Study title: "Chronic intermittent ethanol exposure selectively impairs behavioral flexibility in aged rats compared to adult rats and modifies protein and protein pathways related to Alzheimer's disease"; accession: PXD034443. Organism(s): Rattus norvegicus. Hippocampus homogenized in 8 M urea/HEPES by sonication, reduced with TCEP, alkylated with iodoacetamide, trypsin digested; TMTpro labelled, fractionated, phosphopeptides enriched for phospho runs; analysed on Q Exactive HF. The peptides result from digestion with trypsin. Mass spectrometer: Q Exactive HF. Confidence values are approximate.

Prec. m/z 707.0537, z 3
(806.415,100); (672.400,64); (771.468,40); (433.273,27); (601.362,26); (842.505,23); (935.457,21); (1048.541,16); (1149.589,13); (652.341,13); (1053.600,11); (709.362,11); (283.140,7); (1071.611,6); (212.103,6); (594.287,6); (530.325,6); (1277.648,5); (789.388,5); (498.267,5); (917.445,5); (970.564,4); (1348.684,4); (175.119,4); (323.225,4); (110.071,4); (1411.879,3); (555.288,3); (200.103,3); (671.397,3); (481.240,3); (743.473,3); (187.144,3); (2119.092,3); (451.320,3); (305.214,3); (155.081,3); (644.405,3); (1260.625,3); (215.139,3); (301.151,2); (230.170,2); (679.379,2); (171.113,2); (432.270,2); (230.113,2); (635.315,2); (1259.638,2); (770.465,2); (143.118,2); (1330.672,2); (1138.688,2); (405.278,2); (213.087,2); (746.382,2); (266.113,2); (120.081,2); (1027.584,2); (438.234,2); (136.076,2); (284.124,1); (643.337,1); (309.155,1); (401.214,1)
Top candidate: [TMTpro]-QPAAVAQTLEPGPGPPER
Confidence in the match: secure
Modified residues: a TMTpro tag on the N-terminus
Elemental formula: C87[13C]7H152N24[15N]2O29
Theoretical neutral mass: 2118.1394 Da
Intensity explained: 91%
Backbone bonds with an ion: 16 of 17
Source protein: Potassium channel tetramerization domain containing 2 (Kctd2, A0ABK0MAK8)
Protein's organism: Rattus norvegicus
Observed mass: 2118.139 Da
Order not fixed by the main ion series: P16-E17
Matched peaks:
806.415 → y8
672.400 → b4
771.468 → b5
433.273 → b1
601.362 → b3
842.505 → b6
935.457 → y9
1048.541 → y10
1149.589 → y11
652.341 → y6
1053.600 → b8-H2O
709.362 → y7
283.140 → internal AQT-H2O
1071.611 → b8
212.103 → internal GPG
530.325 → b2
1277.648 → y12
789.388 → y8-NH3
498.267 → y4
917.445 → y9-H2O
970.564 → b7
1348.684 → y13
175.119 → y1
555.288 → y5
200.103 → internal AQ
481.240 → y4-NH3
743.473 → a5
187.144 → internal TL-CO
305.214 → intact tag
155.081 → internal PG
644.405 → a4
1260.625 → y12-NH3
215.139 → internal TL
301.151 → internal AQT
171.113 → internal AV
230.113 → internal QT
635.315 → y6-NH3
1259.638 → y12-H2O
143.118 → internal AV-CO
1330.672 → y13-H2O
405.278 → a1
266.113 → internal EPG-H2O
284.124 → internal EPG
309.155 → internal PGPG
401.214 → y3